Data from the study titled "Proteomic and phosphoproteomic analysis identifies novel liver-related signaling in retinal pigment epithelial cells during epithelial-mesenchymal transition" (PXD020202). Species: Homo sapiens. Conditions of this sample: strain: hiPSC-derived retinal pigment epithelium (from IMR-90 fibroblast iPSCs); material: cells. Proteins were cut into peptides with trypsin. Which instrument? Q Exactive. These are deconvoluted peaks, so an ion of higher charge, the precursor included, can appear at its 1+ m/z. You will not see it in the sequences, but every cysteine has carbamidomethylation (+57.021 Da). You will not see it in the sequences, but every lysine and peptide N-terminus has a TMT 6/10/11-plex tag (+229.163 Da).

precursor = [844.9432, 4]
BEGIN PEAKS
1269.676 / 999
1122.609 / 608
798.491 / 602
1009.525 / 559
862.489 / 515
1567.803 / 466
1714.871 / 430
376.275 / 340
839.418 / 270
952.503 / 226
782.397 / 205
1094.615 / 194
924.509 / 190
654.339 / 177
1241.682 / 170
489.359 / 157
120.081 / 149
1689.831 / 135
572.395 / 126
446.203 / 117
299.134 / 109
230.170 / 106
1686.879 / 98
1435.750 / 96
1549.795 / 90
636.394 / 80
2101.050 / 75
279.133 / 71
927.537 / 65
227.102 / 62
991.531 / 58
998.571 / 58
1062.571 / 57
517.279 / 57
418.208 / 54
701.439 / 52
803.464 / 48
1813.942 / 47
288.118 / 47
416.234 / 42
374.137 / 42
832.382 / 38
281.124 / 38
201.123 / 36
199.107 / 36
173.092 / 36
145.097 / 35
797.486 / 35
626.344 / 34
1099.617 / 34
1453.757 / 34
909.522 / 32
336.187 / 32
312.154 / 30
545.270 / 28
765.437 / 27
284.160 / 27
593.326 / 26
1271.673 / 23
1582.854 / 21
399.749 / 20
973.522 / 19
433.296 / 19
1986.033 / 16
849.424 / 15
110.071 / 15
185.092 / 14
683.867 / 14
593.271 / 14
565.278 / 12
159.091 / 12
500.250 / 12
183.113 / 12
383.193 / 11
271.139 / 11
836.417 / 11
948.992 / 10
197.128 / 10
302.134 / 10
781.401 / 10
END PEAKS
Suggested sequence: GETHQGIGLFPSNFVTADLTAEPEM(ox)IK, secure
Matched intensity: 92%
From protein: Signal transducing adapter molecule 1 (STAM, Q92783)
Position in protein: 250-276
Protein's organism: Homo sapiens
Neutral mass: 3375.744 Da
Ion assignments: 110.071 Imm-H | 120.081 Imm-F | 145.097 internal TA-CO | 173.092 internal TA | 183.113 internal VT-H2O | 185.092 internal PS | 199.107 internal EP-CO | 201.123 internal VT | 227.102 internal EP | 230.170 whole tag | 281.124 internal PSN-H2O | 288.118 internal TAD | 299.134 internal PSN | 302.134 internal TAE | 374.137 internal PEM(ox) | 376.275 y1+ | 383.193 b5-NH3++ | 416.234 b2+ | 446.203 internal FPSN | 489.359 y2+ | 517.279 b3+ | 545.270 internal PSNFV | 572.395 y3-CH4SO+ | 626.344 a4+ | 636.394 y3+ | 654.339 b4+ | 683.867 b11++ | 701.439 y4-CH4SO+ | 765.437 y4+ | 782.397 b5+ | 798.491 y5-CH4SO+ | 839.418 b6+ | 849.424 b14-NH3++ | 862.489 y5+ | 924.509 a7+ | 927.537 y6-CH4SO+ | 948.992 b16-H2O++ | 952.503 b7+ | 973.522 y6-H2O+ | 991.531 y6+ | 998.571 y7-CH4SO+ | 1009.525 b8+ | 1062.571 y7+ | 1094.615 a9+ | 1099.617 y8-CH4SO+ | 1122.609 b9+ | 1241.682 a10+ | 1269.676 b10+ | 1435.750 b12-H2O+ | 1453.757 b12+ | 1549.795 b13-H2O+ | 1567.803 b13+ | 1686.879 a14+ | 1714.871 b14+ | 1813.942 b15+ | 1986.033 b17+ | 2101.050 b18+